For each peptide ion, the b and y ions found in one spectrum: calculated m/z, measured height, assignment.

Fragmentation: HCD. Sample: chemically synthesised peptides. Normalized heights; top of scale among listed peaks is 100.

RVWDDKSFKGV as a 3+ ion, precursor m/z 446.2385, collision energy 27
(118.086, 30) y_1
(175.108, 14) y_2
(221.632, 1) b_3++
(256.177, 6) b_2
(269.155, 2) y_5++
(303.203, 12) y_3
(333.203, 16) y_6++
(390.716, 64) y_7++
(442.256, 9) b_3
(444.222, 6) b_7++
(450.271, 11) y_4
(517.756, 4) b_8++
(537.303, 43) y_5
(541.269, 2) y_9++
(557.283, 100) b_4
(581.804, 21) b_9++
(610.315, 12) b_10++
(665.398, 3) y_6
(672.310, 44) b_5
(780.425, 1) y_7
(800.405, 5) b_6
(887.437, 1) b_7
(1034.505, 4) b_8

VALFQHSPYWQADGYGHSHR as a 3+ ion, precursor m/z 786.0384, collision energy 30
(171.113, 41) b_2
(175.119, 35) y_1
(284.197, 28) b_3
(297.149, 7) y_5++
(312.178, 8) y_2
(378.680, 6) y_6++
(399.210, 29) y_3
(407.191, 44) y_7++
(464.705, 9) y_8++
(500.223, 30) y_9++
(536.269, 17) y_4
(593.290, 49) y_5
(615.309, 17) b_10++
(657.292, 8) y_11++
(696.383, 10) b_6
(714.857, 6) b_12++
(756.354, 10) y_6
(783.415, 38) b_7
(787.350, 34) y_13++
(813.375, 86) y_7
(830.866, 35) y_14++
(899.396, 48) y_15++
(928.402, 74) y_8
(999.439, 100) y_9
(1036.959, 20) y_17++
(1043.531, 41) b_9
(1093.501, 18) y_18++
(1127.498, 36) y_10
(1573.693, 10) y_13

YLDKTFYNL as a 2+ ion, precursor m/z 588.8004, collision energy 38
(132.102, 100) y_1
(246.145, 70) y_2
(277.155, 78) b_2
(392.182, 60) b_3
(409.208, 23) y_3
(520.277, 33) b_4
(621.324, 69) b_5
(768.393, 65) b_6
(785.419, 16) y_6
(900.446, 24) y_7
(931.456, 14) b_7

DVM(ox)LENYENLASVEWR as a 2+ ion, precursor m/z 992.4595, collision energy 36
(175.119, 28) y_1
(215.103, 30) b_2
(361.198, 68) y_2
(362.138, 100) b_3
(475.222, 12) b_4
(490.241, 34) y_3
(589.309, 13) y_4
(604.265, 9) b_5
(676.341, 42) y_5
(718.308, 3) b_6
(747.378, 43) y_6
(860.462, 19) y_7
(881.371, 4) b_7
(974.505, 37) y_8
(1103.548, 41) y_9
(1266.611, 27) y_10
(1380.654, 33) y_11
(1509.697, 16) y_12
(1622.781, 8) y_13

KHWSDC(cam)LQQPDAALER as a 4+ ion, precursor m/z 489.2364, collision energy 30
(175.119, 36) y_1
(209.126, 4) y_3++
(266.161, 13) b_2
(304.162, 40) y_2
(327.653, 3) b_5++
(386.203, 38) y_7++
(407.669, 16) b_6++
(417.246, 87) y_3
(452.240, 9) b_3
(464.211, 36) b_7++
(488.283, 74) y_4
(528.240, 51) b_8++
(559.320, 100) y_5
(592.269, 33) b_9++
(654.299, 8) b_5
(674.347, 37) y_6
(698.309, 4) b_11++
(771.400, 54) y_7
(814.330, 16) b_6
(927.414, 23) b_7
(1055.473, 14) b_8

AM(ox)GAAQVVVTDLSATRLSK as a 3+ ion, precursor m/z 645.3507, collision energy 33
(147.113, 20) y_1
(219.080, 30) b_2
(234.145, 9) y_2
(276.101, 46) b_3
(347.138, 15) b_4
(347.229, 4) y_3
(381.727, 2) y_7++
(418.175, 4) b_5
(438.269, 4) y_8++
(495.783, 7) y_9++
(503.330, 3) y_4
(546.306, 17) y_10++
(595.841, 22) y_11++
(604.378, 15) y_5
(645.375, 64) y_12++
(675.415, 32) y_6
(694.909, 29) y_13++
(758.938, 15) y_14++
(762.447, 87) y_7
(794.457, 31) y_15++
(829.975, 4) y_16++
(843.439, 3) b_9
(858.486, 68) y_17++
(875.531, 45) y_8
(990.558, 48) y_9
(1091.605, 100) y_10
(1190.674, 84) y_11
(1289.742, 53) y_12
(1388.811, 15) y_13

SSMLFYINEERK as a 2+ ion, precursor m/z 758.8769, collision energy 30
(147.113, 3) y_1
(175.071, 5) b_2
(303.214, 9) y_2
(306.112, 39) b_3
(419.196, 27) b_4
(432.257, 9) y_3
(476.248, 6) y_7++
(549.783, 21) y_8++
(561.299, 7) y_4
(566.264, 10) b_5
(606.325, 23) y_9++
(671.845, 18) y_10++
(675.342, 40) y_5
(715.361, 5) y_11++
(729.328, 6) b_6
(788.426, 51) y_6
(951.489, 100) y_7
(1098.558, 100) y_8
(1211.642, 24) y_9
(1342.682, 4) y_10

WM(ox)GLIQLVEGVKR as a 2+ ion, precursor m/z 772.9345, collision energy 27
(175.119, 20) y_1
(303.214, 11) y_2
(334.122, 45) b_2
(391.143, 23) b_3
(402.282, 1) y_3
(459.304, 24) y_4
(464.782, 1) y_8++
(504.228, 38) b_4
(521.324, 3) y_9++
(577.866, 1) y_10++
(588.346, 32) y_5
(606.377, 27) y_11++
(617.312, 20) b_5
(679.895, 35) y_12++
(687.415, 35) y_6
(745.370, 11) b_6
(800.499, 38) y_7
(858.454, 7) b_7
(928.557, 80) y_8
(957.523, 8) b_8
(1041.641, 70) y_9
(1086.565, 3) b_9
(1154.726, 10) y_10
(1211.747, 100) y_11
(1242.655, 3) b_11
(1358.782, 4) y_12
(1370.750, 3) b_12

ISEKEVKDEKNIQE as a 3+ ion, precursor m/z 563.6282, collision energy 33
(148.060, 54) y_1
(201.123, 38) b_2
(276.119, 23) y_2
(330.166, 3) b_3
(389.203, 5) y_3
(407.737, 2) b_7++
(438.209, 1) y_7++
(458.261, 7) b_4
(465.251, 6) b_8++
(502.256, 6) y_8++
(529.772, 3) b_9++
(551.791, 8) y_9++
(587.304, 19) b_5
(593.819, 13) b_10++
(616.312, 5) y_10++
(631.341, 10) y_5
(650.841, 46) b_11++
(680.359, 20) y_11++
(686.372, 16) b_6
(707.383, 28) b_12++
(744.881, 21) y_12++
(760.384, 9) y_6
(771.412, 22) b_13++
(788.397, 100) y_13++
(875.411, 14) y_7
(929.494, 2) b_8
(1003.505, 8) y_8
(1058.536, 2) b_9
(1102.574, 5) y_9
(1186.631, 2) b_10
(1231.616, 4) y_10
(1300.674, 7) b_11

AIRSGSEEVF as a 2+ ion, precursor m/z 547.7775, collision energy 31
(166.086, 38) y_1
(185.128, 2) b_2
(265.155, 10) y_2
(341.230, 3) b_3
(351.182, 3) b_7++
(415.704, 16) b_8++
(465.238, 2) b_9++
(572.315, 3) b_6
(701.358, 15) b_7
(830.400, 100) b_8
(910.427, 3) y_8
(929.469, 33) b_9